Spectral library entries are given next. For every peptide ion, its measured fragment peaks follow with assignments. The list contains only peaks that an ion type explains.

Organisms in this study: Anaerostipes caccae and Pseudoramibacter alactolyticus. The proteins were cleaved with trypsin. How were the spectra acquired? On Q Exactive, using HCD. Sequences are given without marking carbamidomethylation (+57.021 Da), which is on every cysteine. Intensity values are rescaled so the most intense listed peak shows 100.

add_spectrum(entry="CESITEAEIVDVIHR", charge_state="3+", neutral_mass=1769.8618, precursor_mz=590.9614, msms=[
    (133.04, 12, "a1"),
    (173.13, 15, "int. SI-CO"),
    (175.12, 26, "y1"),
    (185.16, 21, "int. IV-CO"),
    (187.11, 5, "int. VD-CO"),
    (201.09, 9, "int. EA"),
    (201.12, 10, "int. SI"),
    (203.10, 6, "int. TE-CO"),
    (213.16, 9, "int. IV"),
    (215.10, 5, "int. VD"),
    (215.14, 7, "int. IT"),
    (231.10, 10, "int. TE"),
    (262.09, 24, "a2"),
    (290.08, 24, "b2"),
    (295.15, 5, "y2-NH3"),
    (302.13, 7, "int. TEA"),
    (312.18, 17, "y2"),
    (359.10, 13, "b3-H2O"),
    (369.72, 8, "y6²⁺"),
    (377.11, 19, "b3"),
    (425.26, 28, "y3"),
    (431.17, 7, "int. TEAE"),
    (472.19, 9, "b4-H2O"),
    (524.33, 47, "y4"),
    (526.30, 5, "y9²⁺"),
    (573.24, 6, "b5-H2O"),
    (622.32, 5, "y5-NH3"),
    (639.36, 100, "y5"),
    (641.35, 5, "y11²⁺"),
    (702.28, 10, "b6-H2O"),
    (720.28, 9, "b6"),
    (721.40, 5, "y6-NH3"),
    (738.43, 90, "y6"),
    (773.32, 6, "b7-H2O"),
    (791.33, 8, "b7"),
    (851.51, 36, "y7"),
    (902.35, 15, "b8-H2O"),
    (920.36, 13, "b8"),
    (980.55, 29, "y8"),
    (1051.59, 23, "y9"),
    (1180.63, 10, "y10"),
    (1281.68, 11, "y11")
])
Confidence: very high, 99%